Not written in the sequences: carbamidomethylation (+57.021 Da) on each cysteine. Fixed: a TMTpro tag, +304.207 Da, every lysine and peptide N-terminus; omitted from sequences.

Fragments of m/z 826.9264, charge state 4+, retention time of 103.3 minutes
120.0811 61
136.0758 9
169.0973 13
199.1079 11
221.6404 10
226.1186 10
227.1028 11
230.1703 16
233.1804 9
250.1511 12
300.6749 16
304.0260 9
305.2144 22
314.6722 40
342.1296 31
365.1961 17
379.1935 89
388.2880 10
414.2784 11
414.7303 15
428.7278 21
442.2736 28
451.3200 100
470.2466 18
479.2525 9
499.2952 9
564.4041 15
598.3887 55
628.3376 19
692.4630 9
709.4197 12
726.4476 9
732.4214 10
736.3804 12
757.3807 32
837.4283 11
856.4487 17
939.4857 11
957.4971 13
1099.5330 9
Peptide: HGEEVTPEDVLSAAM[Oxidation]YPDVFAQFK, probability 90%
Intensity explained: 79%; Species: Rattus norvegicus; Measured neutral mass: 3303.676 Da; Order not shown by the fragments: P7-A21
Matched peaks:
y1 451.32
y2 598.39
y3 726.45
b1 442.27
b1²⁺ 221.64
b2 499.30
b2²⁺ 250.15
b3 628.34
b3²⁺ 314.67
b4 757.38
b4²⁺ 379.19
b5 856.45
b5²⁺ 428.73
b6 957.50
b6²⁺ 479.25
y3-NH3 709.42
b6-H2O 939.49
b6-H2O²⁺ 470.25
a1 414.28
internal TP 199.11
internal PE 227.10
internal PED 342.13
imm(F) 120.08
imm(Y) 136.08
whole tag 305.21

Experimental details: The biological material was derived from Rattus norvegicus. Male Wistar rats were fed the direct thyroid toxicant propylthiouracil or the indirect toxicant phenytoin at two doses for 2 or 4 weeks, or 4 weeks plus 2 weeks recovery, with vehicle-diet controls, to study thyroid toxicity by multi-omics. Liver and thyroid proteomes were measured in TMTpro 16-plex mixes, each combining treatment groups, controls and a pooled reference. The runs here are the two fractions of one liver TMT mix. Experimental condition: strain: Wistar (RjHan:WI), male; material: liver; fraction: 2. Digestion: trypsin. Instrument used: Q Exactive HF. Fragmentation used: HCD.